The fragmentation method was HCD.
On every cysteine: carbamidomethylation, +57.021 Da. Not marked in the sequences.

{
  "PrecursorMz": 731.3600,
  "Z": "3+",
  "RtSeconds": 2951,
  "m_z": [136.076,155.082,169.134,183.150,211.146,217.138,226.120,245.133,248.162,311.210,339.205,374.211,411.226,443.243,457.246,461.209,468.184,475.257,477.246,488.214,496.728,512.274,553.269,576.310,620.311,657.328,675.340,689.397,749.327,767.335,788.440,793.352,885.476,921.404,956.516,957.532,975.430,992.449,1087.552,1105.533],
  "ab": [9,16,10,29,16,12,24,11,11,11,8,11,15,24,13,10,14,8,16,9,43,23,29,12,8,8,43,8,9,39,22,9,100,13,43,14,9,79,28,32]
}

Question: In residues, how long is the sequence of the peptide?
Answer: Its length is 20 residues.

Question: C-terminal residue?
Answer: Lysine, symbol K.

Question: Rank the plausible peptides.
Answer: GLEHSQDPGALMAPIYTYTK - good, 90%

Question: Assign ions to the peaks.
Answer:
248.162  y2
411.226  y3
512.274  y4
675.340  y5
885.476  y7
443.243  y7 2+
956.516  y8
1087.552  y9
767.335  b7
921.404  b9
461.209  b9 2+
992.449  b10
496.728  b10 2+
1105.533  b11
553.269  b11 2+
657.328  y5-H2O
749.327  b7-H2O
975.430  b10-NH3
488.214  b10-NH3 2+
155.082  int PG
183.150  int PI-CO
211.146  int PI
217.138  int LM-CO
226.120  int PGA
245.133  int LM
339.205  int PGAL
374.211  int PIY
468.184  int HSQD
475.257  int PIYT
136.076  imm. Y

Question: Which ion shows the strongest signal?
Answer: The signal at m/z 885.476 is annotated y7: the last 7 residues (PIYTYTK), charge 1+.

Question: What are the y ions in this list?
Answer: y2, y3, y4, y5, y7, y8 and y9.

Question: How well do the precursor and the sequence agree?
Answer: The mass error is -1.7 ppm, as the calculated m/z is 731.3613.